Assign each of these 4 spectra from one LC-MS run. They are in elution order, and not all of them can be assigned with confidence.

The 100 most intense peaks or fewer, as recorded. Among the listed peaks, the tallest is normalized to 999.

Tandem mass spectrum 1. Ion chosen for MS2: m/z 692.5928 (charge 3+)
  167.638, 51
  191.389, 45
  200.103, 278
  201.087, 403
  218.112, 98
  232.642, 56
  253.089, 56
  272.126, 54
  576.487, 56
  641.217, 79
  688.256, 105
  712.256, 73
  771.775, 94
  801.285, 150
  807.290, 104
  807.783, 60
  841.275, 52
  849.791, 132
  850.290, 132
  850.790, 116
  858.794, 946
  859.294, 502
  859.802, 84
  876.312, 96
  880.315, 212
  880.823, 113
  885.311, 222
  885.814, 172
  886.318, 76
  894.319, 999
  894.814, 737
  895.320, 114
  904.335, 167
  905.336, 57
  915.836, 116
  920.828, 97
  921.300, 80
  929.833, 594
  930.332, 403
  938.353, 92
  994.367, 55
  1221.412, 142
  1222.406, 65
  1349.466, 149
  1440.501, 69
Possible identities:
* SSSSSHDTDSDDQHDDAAQA (prob. 90%)
Theoretical neutral mass: 2074.7584 Da | Mass error: -0.9 ppm | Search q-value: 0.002 | Observed mass: 2074.757 Da | Order not shown by the fragments: S1-D7, T8-D9, S10-D12, H14-D15, Q19-A20
Ion assignments: 200.103 y2-H2O, 201.087 y2-NH3, 218.112 y2, 272.126 y3-NH3, 688.256 b7, 801.285 b15^2+, 849.791 b16-H2O^2+, 850.290 b16-H2O^2+ M+1, 850.790 b16-H2O^2+ M+2, 858.794 b16^2+, 859.294 b16^2+ M+1, 859.802 b16^2+ M+2, 885.311 b17-H2O^2+, 885.814 b17-H2O^2+ M+1, 886.318 b17-H2O^2+ M+2, 894.319 b17^2+, 894.814 b17^2+ M+1, 895.320 b17^2+ M+2, 904.335 b9, 905.336 b9 M+1, 920.828 b18-H2O^2+, 929.833 b18^2+, 930.332 b18^2+ M+1, 1221.412 b12, 1222.406 b12 M+1, 1349.466 b13

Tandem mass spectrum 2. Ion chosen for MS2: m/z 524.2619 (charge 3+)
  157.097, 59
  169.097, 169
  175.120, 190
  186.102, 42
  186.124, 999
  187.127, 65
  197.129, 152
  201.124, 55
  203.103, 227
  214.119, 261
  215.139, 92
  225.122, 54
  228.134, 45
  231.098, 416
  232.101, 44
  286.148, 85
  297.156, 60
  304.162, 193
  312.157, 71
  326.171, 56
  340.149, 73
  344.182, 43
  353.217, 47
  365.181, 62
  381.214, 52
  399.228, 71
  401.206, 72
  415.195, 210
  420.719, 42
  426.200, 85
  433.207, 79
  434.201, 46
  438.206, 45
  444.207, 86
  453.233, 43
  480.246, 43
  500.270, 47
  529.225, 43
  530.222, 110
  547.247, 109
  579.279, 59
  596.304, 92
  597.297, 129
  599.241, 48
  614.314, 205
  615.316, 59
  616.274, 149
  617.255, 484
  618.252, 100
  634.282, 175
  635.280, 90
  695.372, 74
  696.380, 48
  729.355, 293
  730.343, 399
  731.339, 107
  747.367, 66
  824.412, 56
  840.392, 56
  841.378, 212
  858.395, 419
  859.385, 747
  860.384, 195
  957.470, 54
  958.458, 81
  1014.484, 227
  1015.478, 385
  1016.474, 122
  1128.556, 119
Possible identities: unknown
Observed mass: 1569.764 Da

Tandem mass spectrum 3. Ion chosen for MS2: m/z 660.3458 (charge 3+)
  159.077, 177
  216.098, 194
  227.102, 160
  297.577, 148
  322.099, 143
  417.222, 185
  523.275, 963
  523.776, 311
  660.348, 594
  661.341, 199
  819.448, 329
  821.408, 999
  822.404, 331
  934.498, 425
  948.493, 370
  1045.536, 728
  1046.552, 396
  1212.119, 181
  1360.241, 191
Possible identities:
* KIETSFDLPEDTTELLK (prob. 90%)
Theoretical neutral mass: 1978.0147 Da | Mass error: +0.5 ppm | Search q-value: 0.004 | Observed mass: 1978.016 Da | Order not shown by the fragments: K1-D7, D11-K17
Ion assignments: 227.102 int(PE), 523.275 y9^2+, 523.776 y9^2+ M+1, 660.348 parent^3+, 819.448 y7, 821.408 b7, 934.498 b8, 948.493 y8, 1045.536 y9

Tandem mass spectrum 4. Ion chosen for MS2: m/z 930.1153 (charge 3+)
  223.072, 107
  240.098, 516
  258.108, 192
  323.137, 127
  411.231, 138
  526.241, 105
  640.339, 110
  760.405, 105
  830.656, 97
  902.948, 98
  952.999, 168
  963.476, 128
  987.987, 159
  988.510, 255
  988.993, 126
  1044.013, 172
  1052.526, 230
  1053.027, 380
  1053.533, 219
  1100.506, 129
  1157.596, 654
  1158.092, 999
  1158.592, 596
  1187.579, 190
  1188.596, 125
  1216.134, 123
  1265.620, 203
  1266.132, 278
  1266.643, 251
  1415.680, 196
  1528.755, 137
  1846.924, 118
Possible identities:
* EQTDPLEAVEFIVESHDFRPEATK picked at isotope +1 (prob. 75%)
* EQ(deam)TDPLEAVEFIVESHDFRPEATK (prob. 15%)
Either deamidation, or the instrument picked a heavier isotope.
Observed mass: 2787.324 Da (M+1 peak)
Ion assignments (best match): 240.098 b2-H2O, 258.108 b2, 902.948 y15^2+, 963.476 y8, 987.987 y17^2+, 1044.013 y18-NH3^2+, 1052.526 y18^2+, 1053.027 y18^2+ M+1, 1053.533 y18^2+ M+2, 1157.596 y20^2+, 1158.092 y20^2+ M+1, 1158.592 y20^2+ M+2, 1187.579 y10, 1265.620 y22^2+, 1266.132 y22^2+ M+1, 1266.643 y22^2+ M+2, 1415.680 y12, 1528.755 y13

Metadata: The study covers Ramazzottius varieornatus and Hypsibius exemplaris. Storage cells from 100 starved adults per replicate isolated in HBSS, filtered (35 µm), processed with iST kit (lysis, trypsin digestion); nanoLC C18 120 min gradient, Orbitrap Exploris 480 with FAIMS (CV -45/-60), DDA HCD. The sample: material: storage cells; treatment: starved 48 h. Protease: trypsin. Mass spectrometer: Orbitrap Exploris 480. Fragmentation method: HCD.